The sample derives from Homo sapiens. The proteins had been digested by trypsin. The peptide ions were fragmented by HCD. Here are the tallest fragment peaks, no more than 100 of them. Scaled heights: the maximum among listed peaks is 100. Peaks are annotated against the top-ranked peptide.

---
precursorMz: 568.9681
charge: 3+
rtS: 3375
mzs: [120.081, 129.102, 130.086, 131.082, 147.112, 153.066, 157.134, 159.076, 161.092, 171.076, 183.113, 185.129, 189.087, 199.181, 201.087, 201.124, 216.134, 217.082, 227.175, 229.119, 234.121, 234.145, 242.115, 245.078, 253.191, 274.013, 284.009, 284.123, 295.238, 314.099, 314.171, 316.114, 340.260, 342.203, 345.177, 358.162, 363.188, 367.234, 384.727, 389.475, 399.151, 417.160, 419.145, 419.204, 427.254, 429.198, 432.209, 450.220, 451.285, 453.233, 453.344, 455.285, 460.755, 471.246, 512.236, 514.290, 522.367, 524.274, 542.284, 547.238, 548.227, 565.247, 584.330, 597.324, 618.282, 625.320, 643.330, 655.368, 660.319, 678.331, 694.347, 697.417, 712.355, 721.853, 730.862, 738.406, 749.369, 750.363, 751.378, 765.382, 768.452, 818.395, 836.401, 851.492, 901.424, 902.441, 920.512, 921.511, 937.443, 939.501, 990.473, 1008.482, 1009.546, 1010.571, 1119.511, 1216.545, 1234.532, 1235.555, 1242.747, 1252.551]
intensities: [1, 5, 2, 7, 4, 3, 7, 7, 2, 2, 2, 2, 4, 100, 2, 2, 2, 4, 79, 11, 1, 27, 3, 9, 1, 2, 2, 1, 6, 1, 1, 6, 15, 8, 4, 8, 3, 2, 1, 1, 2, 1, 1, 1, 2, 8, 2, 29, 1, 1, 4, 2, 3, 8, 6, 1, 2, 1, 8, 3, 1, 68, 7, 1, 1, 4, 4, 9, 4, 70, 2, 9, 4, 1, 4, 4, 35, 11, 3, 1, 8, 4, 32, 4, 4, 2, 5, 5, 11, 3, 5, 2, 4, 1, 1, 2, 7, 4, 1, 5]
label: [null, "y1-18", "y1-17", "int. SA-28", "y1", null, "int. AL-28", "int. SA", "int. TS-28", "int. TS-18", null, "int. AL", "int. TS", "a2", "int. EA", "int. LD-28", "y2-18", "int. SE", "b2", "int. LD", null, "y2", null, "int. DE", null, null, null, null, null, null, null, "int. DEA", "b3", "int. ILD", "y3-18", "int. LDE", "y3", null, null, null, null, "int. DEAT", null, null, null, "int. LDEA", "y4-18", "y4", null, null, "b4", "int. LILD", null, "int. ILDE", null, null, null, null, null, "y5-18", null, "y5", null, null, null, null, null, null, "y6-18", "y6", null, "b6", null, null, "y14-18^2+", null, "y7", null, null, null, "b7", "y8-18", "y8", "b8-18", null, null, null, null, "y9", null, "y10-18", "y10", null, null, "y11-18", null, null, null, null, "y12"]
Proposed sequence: ILILDEATSALDSESK, probability 99%
Mods: none | Formula: C73H125N17O29 | Intensity explained: 81% | Bonds covered: 13 of 15 | Protein: ATP-binding cassette sub-family B member 5 (ABCB5, Q2M3G0) | Protein positions: 545-560